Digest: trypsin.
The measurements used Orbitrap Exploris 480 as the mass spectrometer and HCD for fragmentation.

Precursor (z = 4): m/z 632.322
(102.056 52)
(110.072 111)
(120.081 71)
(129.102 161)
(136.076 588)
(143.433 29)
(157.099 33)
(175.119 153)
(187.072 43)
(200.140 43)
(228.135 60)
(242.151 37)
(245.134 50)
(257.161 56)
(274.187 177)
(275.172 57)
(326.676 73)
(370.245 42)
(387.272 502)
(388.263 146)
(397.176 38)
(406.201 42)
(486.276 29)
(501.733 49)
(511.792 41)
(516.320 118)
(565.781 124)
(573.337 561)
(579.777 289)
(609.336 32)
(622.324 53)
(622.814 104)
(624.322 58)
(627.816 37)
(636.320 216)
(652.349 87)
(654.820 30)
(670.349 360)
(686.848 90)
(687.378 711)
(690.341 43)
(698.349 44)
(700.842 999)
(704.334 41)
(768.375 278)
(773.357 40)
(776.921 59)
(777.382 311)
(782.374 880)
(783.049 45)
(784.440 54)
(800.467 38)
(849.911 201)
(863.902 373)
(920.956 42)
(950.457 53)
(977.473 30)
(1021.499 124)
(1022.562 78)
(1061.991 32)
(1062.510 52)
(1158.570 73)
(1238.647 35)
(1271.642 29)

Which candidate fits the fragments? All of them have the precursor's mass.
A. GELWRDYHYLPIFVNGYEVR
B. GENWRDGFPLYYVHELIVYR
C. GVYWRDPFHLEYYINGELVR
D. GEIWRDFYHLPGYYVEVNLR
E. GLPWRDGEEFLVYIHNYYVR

(C)

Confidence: near certain
Peak labels: 175.119 -> y1, 274.187 -> y2, 387.272 -> y3, 516.320 -> y4, 573.337 -> y5, 687.378 -> y6, 800.467 -> y7, 622.324 -> y15³⁺, 157.099 -> b2, 777.382 -> b6, 1021.499 -> b8, 1158.570 -> b9, 579.777 -> b9²⁺, 1271.642 -> b10, 636.320 -> b10²⁺, 700.842 -> b11²⁺, 782.374 -> b12²⁺, 863.902 -> b13²⁺, 977.473 -> b15²⁺, 257.161 -> y2-NH3, 370.245 -> y3-NH3, 670.349 -> y6-NH3, 773.357 -> b12-H2O²⁺, 1061.991 -> b17-NH3²⁺, 129.102 -> a2, 627.816 -> precursor-H2O⁴⁺, 187.072 -> int GE, 200.140 -> int IN-CO, 228.135 -> int IN, 406.201 -> int LEY, 102.056 -> immonium E, 110.072 -> immonium H, 120.081 -> immonium F, 136.076 -> immonium Y